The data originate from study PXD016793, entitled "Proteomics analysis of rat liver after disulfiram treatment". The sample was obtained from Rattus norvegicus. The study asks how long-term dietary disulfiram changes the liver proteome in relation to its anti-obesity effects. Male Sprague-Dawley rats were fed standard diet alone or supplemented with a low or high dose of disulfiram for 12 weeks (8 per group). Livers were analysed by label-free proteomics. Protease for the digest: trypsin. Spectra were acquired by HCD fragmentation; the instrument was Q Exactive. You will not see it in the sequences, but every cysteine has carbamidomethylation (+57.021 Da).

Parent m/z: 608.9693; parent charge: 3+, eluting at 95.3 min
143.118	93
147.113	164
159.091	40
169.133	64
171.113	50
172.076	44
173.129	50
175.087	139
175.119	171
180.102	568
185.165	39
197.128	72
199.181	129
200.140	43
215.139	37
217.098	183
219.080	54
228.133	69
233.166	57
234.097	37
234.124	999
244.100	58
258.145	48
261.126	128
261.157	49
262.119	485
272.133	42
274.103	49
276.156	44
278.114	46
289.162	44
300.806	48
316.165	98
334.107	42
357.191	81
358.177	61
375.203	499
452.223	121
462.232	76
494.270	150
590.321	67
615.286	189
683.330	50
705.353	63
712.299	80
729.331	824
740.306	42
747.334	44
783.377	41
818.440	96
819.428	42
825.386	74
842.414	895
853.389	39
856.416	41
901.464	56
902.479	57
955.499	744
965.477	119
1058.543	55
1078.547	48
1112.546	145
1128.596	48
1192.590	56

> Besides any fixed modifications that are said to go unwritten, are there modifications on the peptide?
Yes, namely oxidation on M2 and oxidation on M9.

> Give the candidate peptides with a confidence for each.
IM(ox)ADSVNIM(ox)LDKWEK - 99%

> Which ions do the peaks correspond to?
147.113 y1; 276.156 y2; 462.232 y3; 590.321 y4; 705.353 y5; 818.440 y6; 965.477 y7; 1078.547 y8; 1192.590 y9; 856.416 y14++; 261.126 b2; 747.334 b7; 258.145 y2-H2O; 1128.596 y9-CH4SO; 197.128 b2-CH4SO; 615.286 b6-H2O; 683.330 b7-CH4SO; 729.331 b7-H2O; 842.414 b8-H2O; 274.103 ADS internal; 334.107 M(ox)AD internal; 159.091 imm(W)

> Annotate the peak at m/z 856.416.
m/z 856.416 is assigned as y14++, that is, the last 14 residues (MADSVNIMLDKWEK), charge 2+.

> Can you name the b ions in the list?
b2 and b7.

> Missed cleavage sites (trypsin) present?
Cleavage did not occur after K12; the total is 1.

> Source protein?
Cytochrome P450 4A14 (Cyp4a14, P20817), residues 158 to 172.